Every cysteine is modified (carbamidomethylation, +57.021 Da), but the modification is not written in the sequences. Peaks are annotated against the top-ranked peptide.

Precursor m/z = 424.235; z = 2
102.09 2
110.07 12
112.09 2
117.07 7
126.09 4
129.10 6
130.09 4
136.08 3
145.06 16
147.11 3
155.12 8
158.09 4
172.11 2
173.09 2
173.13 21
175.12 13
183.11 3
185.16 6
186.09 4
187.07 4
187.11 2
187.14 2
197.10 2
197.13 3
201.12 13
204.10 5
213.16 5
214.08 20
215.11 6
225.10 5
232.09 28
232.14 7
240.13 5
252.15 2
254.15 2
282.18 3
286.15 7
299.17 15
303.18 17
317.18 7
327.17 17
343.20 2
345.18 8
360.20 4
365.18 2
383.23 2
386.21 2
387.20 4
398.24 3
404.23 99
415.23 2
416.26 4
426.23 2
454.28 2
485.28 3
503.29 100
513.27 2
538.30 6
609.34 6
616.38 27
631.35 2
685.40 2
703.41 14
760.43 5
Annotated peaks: 112.09: immonium R-NH3, 117.07: a2, 145.06: b2, 158.09: y1-NH3, 173.09: internal TA, 173.13: internal SL-CO, 175.12: y1, 183.11: internal SL-H2O, 185.16: internal LV-CO, 201.12: internal SL, 204.10: a3, 213.16: internal LV, 214.08: b3-H2O, 215.11: y2-NH3, 232.09: b3, 232.14: y2, 252.15: y5++, 286.15: y3-NH3, 303.18: y3, 317.18: a4, 327.17: b4-H2O, 343.20: y7-H2O++, 345.18: b4, 386.21: y4-H2O, 387.20: y4-NH3, 404.23: y4, 415.23: prec-H2O++, 426.23: b5-H2O, 485.28: y5-H2O, 503.29: y5, 616.38: y6, 685.40: y7-H2O, 703.41: y7, 760.43: y8
Best match: SGSLVTAGR, 99%
PTMs: none | Elemental formula: C34H62N12O13 | Order not fixed by the main ion series: none

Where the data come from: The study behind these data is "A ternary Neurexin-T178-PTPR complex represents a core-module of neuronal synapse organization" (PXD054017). The study covers Mus musculus and Rattus norvegicus. Cleavage enzyme: trypsin.